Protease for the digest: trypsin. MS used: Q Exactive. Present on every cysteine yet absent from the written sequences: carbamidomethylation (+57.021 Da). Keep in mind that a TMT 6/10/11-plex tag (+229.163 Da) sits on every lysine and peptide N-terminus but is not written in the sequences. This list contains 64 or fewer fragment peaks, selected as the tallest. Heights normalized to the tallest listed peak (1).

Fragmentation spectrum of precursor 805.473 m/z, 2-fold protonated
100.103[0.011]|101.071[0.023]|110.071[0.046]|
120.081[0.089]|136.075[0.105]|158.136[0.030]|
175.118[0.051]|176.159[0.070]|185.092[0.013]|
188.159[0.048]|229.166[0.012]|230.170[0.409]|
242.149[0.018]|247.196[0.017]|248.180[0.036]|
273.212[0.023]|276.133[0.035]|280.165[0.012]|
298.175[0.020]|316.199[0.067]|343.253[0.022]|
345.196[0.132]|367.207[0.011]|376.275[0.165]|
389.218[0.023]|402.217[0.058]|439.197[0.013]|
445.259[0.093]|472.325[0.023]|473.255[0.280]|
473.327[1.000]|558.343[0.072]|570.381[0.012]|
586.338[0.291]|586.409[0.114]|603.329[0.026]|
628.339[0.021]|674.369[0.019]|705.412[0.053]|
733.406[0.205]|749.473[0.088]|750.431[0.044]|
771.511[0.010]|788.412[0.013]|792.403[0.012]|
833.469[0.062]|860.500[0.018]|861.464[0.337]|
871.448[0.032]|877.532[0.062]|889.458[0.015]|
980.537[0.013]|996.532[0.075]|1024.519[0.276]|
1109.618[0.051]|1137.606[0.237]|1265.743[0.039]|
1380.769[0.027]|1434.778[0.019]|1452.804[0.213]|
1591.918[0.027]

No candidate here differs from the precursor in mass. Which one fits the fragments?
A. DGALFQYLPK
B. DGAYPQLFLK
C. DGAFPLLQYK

The peptide is DGALFQYLPK (A). Looking at matched b and y ions, we get 14 for A, 5 for B and 5 for C.

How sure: firm, 99%
Fragment matches: 473.33 [y2+], 230.17 [cleaved tag], 861.46 [b6+], 586.34 [b4+], 473.26 [b3+], 1024.52 [b7+], 1137.61 [b8+], 733.41 [b5+], 376.28 [y1+], 345.20 [b1+], 586.41 [y3+], 136.08 [imm. Y], 445.26 [a3+], 120.08 [imm. F], 749.47 [y4+], 996.53 [a7+], 558.34 [a4+], 877.53 [y5+], 833.47 [a6+], 402.22 [b2+], 705.41 [a5+], 1109.62 [a8+], 1265.74 [y9+], 276.13 [int FQ], 101.07 [imm. Q], 389.22 [int LFQ], 242.15 [int GAL], 860.50 [y5-NH3+], 439.20 [int FQY]